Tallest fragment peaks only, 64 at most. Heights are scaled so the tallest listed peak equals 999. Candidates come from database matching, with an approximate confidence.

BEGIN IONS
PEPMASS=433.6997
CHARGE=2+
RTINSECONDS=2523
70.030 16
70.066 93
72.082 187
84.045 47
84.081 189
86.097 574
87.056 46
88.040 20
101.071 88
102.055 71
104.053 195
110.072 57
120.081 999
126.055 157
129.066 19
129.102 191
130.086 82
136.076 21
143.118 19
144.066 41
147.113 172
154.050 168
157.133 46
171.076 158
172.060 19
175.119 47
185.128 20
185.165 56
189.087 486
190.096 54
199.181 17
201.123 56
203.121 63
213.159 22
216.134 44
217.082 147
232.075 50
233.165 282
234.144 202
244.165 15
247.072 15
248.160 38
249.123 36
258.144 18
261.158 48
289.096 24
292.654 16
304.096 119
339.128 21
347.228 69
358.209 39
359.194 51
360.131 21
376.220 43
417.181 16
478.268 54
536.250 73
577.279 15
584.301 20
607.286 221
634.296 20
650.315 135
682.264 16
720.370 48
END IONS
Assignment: SEGDMLSK, probability 0.99
Modified residues: none | Mass error: -0.3 ppm | Matched intensity: 44% | Backbone bonds with an ion: 5 of 7 | Organism: Glycine max
Interpreted peaks:
m/z 86.097: immonium L/I
m/z 189.087: a2
m/z 234.144: y2
m/z 104.053: immonium M
m/z 129.102: y1-18
m/z 84.081: immonium K-17
m/z 147.113: y1
m/z 217.082: b2
m/z 650.315: y6
m/z 304.096: int GDM
m/z 130.086: y1-17
m/z 102.055: immonium E
m/z 347.228: y3
m/z 478.268: y4
m/z 84.045: immonium E-18
m/z 216.134: y2-18
m/z 88.040: immonium D
m/z 417.181: int GDML
Likely interfering peptide: FLAC[Carbamidomethyl]QTK (2+, m/z 434.22): y2 248.160, b2 261.158, y3 376.220, y4 536.250, y5 607.286, y6 720.370

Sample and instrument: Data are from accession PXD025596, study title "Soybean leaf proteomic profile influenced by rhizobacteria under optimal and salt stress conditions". Organism of origin: Glycine max. The proteins underwent trypsin digestion. Spectrometer: Q Exactive HF.